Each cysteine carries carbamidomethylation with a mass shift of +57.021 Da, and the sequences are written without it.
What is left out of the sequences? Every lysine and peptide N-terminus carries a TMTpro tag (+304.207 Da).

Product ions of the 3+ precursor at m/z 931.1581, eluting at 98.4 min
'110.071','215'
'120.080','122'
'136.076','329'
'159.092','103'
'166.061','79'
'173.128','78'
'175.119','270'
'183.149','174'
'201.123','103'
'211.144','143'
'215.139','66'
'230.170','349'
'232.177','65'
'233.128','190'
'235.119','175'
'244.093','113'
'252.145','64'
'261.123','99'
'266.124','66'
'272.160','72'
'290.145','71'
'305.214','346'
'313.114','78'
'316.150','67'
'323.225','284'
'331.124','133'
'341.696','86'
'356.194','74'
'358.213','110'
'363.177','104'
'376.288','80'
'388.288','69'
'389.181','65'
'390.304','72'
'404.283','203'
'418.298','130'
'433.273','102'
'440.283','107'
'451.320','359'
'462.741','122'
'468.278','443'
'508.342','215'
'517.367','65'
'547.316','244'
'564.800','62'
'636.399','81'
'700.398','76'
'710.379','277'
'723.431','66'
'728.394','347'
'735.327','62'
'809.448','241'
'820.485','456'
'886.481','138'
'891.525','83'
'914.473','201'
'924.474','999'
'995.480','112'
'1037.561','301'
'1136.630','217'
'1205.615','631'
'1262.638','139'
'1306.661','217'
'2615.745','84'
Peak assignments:
ion	m/z
immonium Y	136.08
intact tag	305.21
b1	433.27
y1	451.32
y2	508.34
b2	547.32
y3	636.40
b3	710.38
y4	723.43
b4	809.45
y5	820.49
y6	891.53
b5	924.47
b6	1037.56
b7	1136.63
Peptide call: QNYVDLVSSLSSSSEAPSQGK
Probability correct: 0.99
Mods: only the fixed ones
Formula: C107[13C]14H197N27[15N]4O43
Error: -0.3 ppm
Explained intensity: 38%
Measured neutral mass: 2790.452 Da

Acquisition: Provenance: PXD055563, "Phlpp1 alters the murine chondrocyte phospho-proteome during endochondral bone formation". The sample derives from Mus musculus. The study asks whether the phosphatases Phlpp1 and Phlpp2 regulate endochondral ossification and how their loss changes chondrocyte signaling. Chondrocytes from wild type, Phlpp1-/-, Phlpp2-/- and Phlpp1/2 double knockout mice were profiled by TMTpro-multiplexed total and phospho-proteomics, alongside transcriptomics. Experimental condition: material: chondrocytes; extract: total protein (unenriched); fraction: 08. The digestion used trypsin. Spectra from Orbitrap Fusion Lumos.